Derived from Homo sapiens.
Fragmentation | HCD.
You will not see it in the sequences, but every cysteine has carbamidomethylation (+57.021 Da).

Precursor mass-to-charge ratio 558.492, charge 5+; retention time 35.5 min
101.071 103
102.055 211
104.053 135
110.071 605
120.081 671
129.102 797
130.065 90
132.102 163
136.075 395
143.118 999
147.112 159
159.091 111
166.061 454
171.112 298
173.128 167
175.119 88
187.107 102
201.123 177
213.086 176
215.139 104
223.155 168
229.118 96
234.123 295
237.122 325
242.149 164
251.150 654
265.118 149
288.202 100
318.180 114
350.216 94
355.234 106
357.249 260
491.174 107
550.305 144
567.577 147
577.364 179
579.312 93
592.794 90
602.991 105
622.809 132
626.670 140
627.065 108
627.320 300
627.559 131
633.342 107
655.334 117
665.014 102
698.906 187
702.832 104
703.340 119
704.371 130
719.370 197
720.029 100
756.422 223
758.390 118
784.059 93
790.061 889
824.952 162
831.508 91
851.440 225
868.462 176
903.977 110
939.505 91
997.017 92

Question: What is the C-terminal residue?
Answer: A = alanine.

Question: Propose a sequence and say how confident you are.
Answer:
  AVIHPDYDAASHDQDIMLLRLARPA: 99%

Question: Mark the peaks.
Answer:
immonium Q	101.071
immonium M	104.053
immonium H	110.071
immonium Y	136.075
a2	143.118
b2	171.112
y2	187.107
int(DI-CO)	201.123
int(PD)	213.086
int(IH-CO)	223.155
int(DI)	229.118
int(IH)	251.150
int(VIH)	350.216
int(PDYD)	491.174
y14 3+	550.305
y10 2+	577.364
y15 3+	579.312
y16 3+	602.991
y17 3+	626.670
b6	633.342
y18 3+	665.014
y12 2+	698.906
y19 3+	719.370
y13 2+	756.422
y21 3+	790.061
y14 2+	824.952
y15 2+	868.462
y16 2+	903.977
y17 2+	939.505
y18 2+	997.017

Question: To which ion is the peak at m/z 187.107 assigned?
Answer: The signal at m/z 187.107 is annotated y2: the last 2 residues (PA), charge 1+.

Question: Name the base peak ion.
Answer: At m/z 143.118 the ion is a2, which denotes the first 2 residues (AV), charge 1+, minus CO.